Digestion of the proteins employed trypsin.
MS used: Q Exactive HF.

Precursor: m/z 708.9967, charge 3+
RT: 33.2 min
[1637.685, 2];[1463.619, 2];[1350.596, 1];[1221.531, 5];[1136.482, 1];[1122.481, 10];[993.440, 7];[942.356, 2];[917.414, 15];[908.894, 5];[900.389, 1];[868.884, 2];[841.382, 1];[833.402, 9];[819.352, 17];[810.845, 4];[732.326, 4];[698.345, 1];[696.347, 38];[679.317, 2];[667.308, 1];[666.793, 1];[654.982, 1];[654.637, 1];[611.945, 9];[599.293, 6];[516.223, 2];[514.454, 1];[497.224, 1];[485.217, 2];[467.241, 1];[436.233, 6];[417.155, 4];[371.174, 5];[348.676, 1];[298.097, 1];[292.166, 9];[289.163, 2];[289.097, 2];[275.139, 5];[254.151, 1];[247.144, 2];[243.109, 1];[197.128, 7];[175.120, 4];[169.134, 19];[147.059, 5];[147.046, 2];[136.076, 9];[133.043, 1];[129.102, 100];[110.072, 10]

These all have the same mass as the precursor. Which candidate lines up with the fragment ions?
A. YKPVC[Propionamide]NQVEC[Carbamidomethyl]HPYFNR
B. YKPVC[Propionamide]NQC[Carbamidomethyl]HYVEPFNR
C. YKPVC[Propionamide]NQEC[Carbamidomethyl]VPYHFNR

The answer is YKPVC[Propionamide]NQVEC[Carbamidomethyl]HPYFNR, option A. b and y ions matched to peaks: 17 for A, 10 for B and 11 for C.

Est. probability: 90%
Annotation:
| m/z | ion |
|---|---|
| 110.07 | immonium H |
| 133.04 | immonium C(cam) |
| 136.08 | immonium Y |
| 169.13 | internal-PV-CO |
| 175.12 | y(1)+ |
| 197.13 | internal-PV |
| 243.11 | internal-NQ |
| 275.14 | b(2)-NH3+ |
| 289.10 | internal-C[Propionamide]N |
| 289.16 | y(2)+ |
| 292.17 | b(2)+ |
| 298.10 | internal-C[Carbamidomethyl]H |
| 348.68 | y(5)++ |
| 371.17 | internal-PVC[Propionamide] |
| 417.16 | internal-C[Propionamide]NQ |
| 436.23 | y(3)+ |
| 485.22 | internal-PVC[Propionamide]N |
| 497.22 | y(7)++ |
| 516.22 | internal-VC[Propionamide]NQ |
| 599.29 | y(4)+ |
| 611.95 | y(14)+++ |
| 666.79 | y(10)-NH3++ |
| 679.32 | y(5)-NH3+ |
| 696.35 | y(5)+ |
| 732.33 | y(11)++ |
| 810.85 | y(12)-NH3++ |
| 819.35 | y(12)++ |
| 833.40 | y(6)+ |
| 868.88 | y(13)++ |
| 908.89 | y(14)-NH3++ |
| 917.41 | y(14)++ |
| 993.44 | y(7)+ |
| 1122.48 | y(8)+ |
| 1221.53 | y(9)+ |
| 1637.69 | y(12)+ |